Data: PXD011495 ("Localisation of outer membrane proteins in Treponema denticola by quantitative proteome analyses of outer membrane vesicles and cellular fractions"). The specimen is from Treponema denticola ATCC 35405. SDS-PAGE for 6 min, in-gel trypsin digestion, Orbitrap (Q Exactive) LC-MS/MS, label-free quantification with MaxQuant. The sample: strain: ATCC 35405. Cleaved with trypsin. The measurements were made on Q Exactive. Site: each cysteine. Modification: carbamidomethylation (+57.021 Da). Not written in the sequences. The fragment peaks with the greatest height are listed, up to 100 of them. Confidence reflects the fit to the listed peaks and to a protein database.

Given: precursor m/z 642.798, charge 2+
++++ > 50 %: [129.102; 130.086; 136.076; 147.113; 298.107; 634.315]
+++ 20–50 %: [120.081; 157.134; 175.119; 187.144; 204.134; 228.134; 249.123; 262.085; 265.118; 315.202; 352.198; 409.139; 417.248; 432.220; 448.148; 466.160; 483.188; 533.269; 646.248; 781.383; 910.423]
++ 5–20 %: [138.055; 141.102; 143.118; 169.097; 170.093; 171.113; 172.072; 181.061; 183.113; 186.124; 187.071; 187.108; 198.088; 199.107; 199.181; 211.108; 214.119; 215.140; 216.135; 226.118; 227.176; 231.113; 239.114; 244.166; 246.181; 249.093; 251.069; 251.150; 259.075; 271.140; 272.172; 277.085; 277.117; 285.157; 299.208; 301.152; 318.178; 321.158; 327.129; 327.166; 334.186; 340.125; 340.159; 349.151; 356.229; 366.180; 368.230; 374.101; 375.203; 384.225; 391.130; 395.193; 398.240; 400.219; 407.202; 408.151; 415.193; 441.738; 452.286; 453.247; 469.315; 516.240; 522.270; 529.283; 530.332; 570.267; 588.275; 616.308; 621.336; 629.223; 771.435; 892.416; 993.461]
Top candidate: INM[Oxidation]EFTTGGNGK
Confidence: 99%
Elemental formula: C53H85N15O20S
Intensity explained: 36%
Cleavages seen: 9 of 11
Protein match: Lipoprotein (TDE_0139, Q73RF0)
Residues the ladder does not order: I1-N2
Peak annotations:
mz,ion
147.113,y1
204.134,y2
318.178,y3
432.220,y5
533.269,y6
634.315,y7
781.383,y8
910.423,y9
228.134,b2
129.102,y1-H2O
130.086,y1-NH3
186.124,y2-H2O
187.108,y2-NH3
301.152,y3-NH3
415.193,y5-NH3
516.240,y6-NH3
616.308,y7-H2O
892.416,y9-H2O
993.461,y10-CH4SO
211.108,b2-NH3
391.130,int NM[Oxidation]E
120.081,imm(F)